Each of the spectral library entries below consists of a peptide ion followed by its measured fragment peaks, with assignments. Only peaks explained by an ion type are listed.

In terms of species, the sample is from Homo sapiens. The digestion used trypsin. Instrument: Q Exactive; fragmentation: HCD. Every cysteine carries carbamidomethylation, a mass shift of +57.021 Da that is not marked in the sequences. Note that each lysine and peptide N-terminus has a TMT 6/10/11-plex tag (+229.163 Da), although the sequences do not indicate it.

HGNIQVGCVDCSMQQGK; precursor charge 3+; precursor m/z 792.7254
MZ=133.0430|INT=18 = immonium C(cam); MZ=218.0596|INT=17 = int. GC; MZ=230.1703|INT=70 = intact tag
MZ=232.1115|INT=6 = int. CV-CO; MZ=260.1068|INT=7 = int. CV; MZ=269.6501|INT=19 = b3++
MZ=317.1281|INT=7 = int. VGC; MZ=326.1925|INT=24 = b4++; MZ=367.2292|INT=22 = b1
MZ=376.2755|INT=22 = y1; MZ=390.2215|INT=77 = b5++; MZ=424.2497|INT=6 = b2
MZ=432.1537|INT=5 = int. GCVD; MZ=433.2973|INT=100 = y2; MZ=439.7557|INT=18 = b6++
MZ=468.2666|INT=17 = b7++; MZ=538.2930|INT=52 = b3; MZ=544.3289|INT=23 = y3-NH3
MZ=548.2812|INT=13 = b8++; MZ=561.3555|INT=70 = y3; MZ=623.3822|INT=21 = a4
MZ=651.3767|INT=59 = b4; MZ=655.3326|INT=11 = b10++; MZ=672.3889|INT=30 = y4-NH3
MZ=689.4146|INT=35 = y4; MZ=751.4457|INT=13 = a5; MZ=779.4360|INT=86 = b5
MZ=820.4555|INT=28 = y5; MZ=850.5105|INT=14 = a6; MZ=878.5057|INT=35 = b6
MZ=907.4866|INT=20 = y6; MZ=935.5229|INT=28 = b7; MZ=1095.5593|INT=7 = b8
MZ=1165.5216|INT=6 = y8-NH3; MZ=1182.5430|INT=18 = y8; MZ=1309.6473|INT=14 = b10
Confidence in the match: 99%

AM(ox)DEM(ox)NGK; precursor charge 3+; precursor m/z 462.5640
MZ=230.1702|INT=41 = intact tag; MZ=273.2124|INT=10 = a1; MZ=301.2073|INT=21 = b1
MZ=376.2758|INT=19 = y1; MZ=384.2446|INT=6 = b2-CH4SO; MZ=433.2973|INT=100 = y2
MZ=448.2424|INT=7 = b2; MZ=499.2716|INT=44 = b3-CH4SO; MZ=530.3143|INT=11 = y3-NH3
MZ=563.2682|INT=10 = b3; MZ=628.3145|INT=9 = b4-CH4SO
Confidence in the match: 99%

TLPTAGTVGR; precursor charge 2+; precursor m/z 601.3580
MZ=158.0923|INT=24 = y1-NH3; MZ=175.1188|INT=51 = y1; MZ=215.1140|INT=7 = y2-NH3
MZ=230.1700|INT=100 = intact tag; MZ=303.2227|INT=17 = a1; MZ=331.2178|INT=58 = b1
MZ=416.3060|INT=13 = a2; MZ=426.2915|INT=7 = b2-H2O; MZ=444.3011|INT=30 = b2
MZ=560.3167|INT=5 = y6; MZ=592.3535|INT=9 = precursor-H2O++; MZ=642.4005|INT=9 = b4
MZ=661.3624|INT=6 = y7; MZ=713.4424|INT=8 = b5; MZ=740.4051|INT=5 = y8-H2O
MZ=741.3929|INT=6 = y8-NH3; MZ=758.4149|INT=59 = y8; MZ=770.4614|INT=16 = b6
MZ=843.5168|INT=6 = a7; MZ=853.4971|INT=6 = b7-H2O; MZ=871.5032|INT=28 = b7
Confidence in the match: 99%

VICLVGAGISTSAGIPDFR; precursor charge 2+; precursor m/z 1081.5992
MZ=120.0811|INT=7 = immonium F; MZ=158.0926|INT=9 = y1-NH3; MZ=175.1192|INT=28 = y1
MZ=201.1238|INT=11 = int. IS; MZ=213.0874|INT=5 = int. PD; MZ=230.1705|INT=59 = intact tag
MZ=242.1502|INT=4 = int. AGI; MZ=274.1219|INT=4 = int. IC; MZ=301.2442|INT=30 = a1
MZ=305.1613|INT=9 = y2-NH3; MZ=322.1878|INT=100 = y2; MZ=329.2390|INT=48 = b1
MZ=414.3282|INT=5 = a2; MZ=442.3233|INT=24 = b2; MZ=517.2410|INT=11 = y4-NH3
MZ=534.2684|INT=10 = y4; MZ=574.3591|INT=11 = a3; MZ=602.3545|INT=41 = b3
MZ=687.4434|INT=10 = a4; MZ=715.4384|INT=26 = b4; MZ=786.5135|INT=3 = a5
MZ=814.5070|INT=17 = b5; MZ=871.5294|INT=11 = b6; MZ=942.5663|INT=7 = b7
MZ=999.5876|INT=9 = b8; MZ=1050.5259|INT=4 = y10; MZ=1112.6760|INT=4 = b9
MZ=1348.6901|INT=13 = y14; MZ=1447.7559|INT=6 = y15; MZ=1720.8661|INT=6 = y17
MZ=1833.9504|INT=5 = y18; MZ=1834.9601|INT=7 = y18 M+1
Confidence in the match: 99%

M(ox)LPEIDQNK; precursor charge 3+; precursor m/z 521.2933
MZ=230.1700|INT=100 = intact tag; MZ=376.2753|INT=71 = y1; MZ=377.2053|INT=47 = b1
MZ=426.2908|INT=26 = b2-CH4SO; MZ=462.2945|INT=13 = a2; MZ=490.2889|INT=66 = b2
MZ=490.3191|INT=41 = y2; MZ=601.3505|INT=25 = y3-NH3; MZ=618.3751|INT=16 = y3
MZ=652.3854|INT=35 = b4-CH4SO; MZ=688.3891|INT=11 = a4; MZ=716.3840|INT=52 = b4
MZ=733.4036|INT=15 = y4; MZ=880.4969|INT=6 = b6-CH4SO
Confidence in the match: 99%

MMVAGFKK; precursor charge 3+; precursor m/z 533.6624
MZ=230.1702|INT=100 = intact tag; MZ=333.2162|INT=12 = a1; MZ=361.2104|INT=23 = b1
MZ=376.2757|INT=44 = y1; MZ=469.3149|INT=6 = y4++; MZ=492.2514|INT=21 = b2
MZ=504.8347|INT=15 = y5++; MZ=554.3676|INT=9 = y6++; MZ=591.3186|INT=11 = b3
MZ=612.3535|INT=2 = b7++; MZ=619.8892|INT=16 = y7++; MZ=662.3580|INT=8 = b4
MZ=719.3786|INT=6 = b5; MZ=937.6226|INT=5 = y4; MZ=1008.6580|INT=8 = y5
Confidence in the match: 99%